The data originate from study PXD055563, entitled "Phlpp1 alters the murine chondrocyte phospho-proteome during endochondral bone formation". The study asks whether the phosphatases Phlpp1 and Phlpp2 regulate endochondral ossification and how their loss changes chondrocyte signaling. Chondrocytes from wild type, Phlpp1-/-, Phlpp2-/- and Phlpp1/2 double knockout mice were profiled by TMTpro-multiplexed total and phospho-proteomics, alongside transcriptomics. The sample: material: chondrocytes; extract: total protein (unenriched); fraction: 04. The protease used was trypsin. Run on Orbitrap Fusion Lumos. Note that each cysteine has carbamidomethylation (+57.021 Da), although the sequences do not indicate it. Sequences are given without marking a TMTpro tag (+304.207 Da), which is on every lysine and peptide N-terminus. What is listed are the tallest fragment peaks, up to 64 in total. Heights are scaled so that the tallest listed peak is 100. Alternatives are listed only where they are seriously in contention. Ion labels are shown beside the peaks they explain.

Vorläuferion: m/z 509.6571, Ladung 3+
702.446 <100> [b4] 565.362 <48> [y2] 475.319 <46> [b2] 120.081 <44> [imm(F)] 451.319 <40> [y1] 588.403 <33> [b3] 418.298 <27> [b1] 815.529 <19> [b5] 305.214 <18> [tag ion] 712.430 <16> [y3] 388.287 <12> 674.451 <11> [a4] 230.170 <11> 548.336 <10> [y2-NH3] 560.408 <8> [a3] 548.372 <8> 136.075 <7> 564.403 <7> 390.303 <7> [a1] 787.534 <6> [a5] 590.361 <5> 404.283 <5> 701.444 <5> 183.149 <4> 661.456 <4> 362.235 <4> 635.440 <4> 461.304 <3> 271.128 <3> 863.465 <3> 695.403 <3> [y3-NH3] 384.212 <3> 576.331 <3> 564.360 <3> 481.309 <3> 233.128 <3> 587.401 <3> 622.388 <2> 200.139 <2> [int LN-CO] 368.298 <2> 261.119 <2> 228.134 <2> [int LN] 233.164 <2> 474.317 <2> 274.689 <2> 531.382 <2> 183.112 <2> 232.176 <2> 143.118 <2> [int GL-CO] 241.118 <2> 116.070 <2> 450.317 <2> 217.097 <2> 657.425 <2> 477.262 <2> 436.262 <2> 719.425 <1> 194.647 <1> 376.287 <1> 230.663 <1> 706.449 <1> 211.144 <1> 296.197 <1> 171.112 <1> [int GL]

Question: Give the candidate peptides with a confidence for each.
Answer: IGLNLFNK, 99%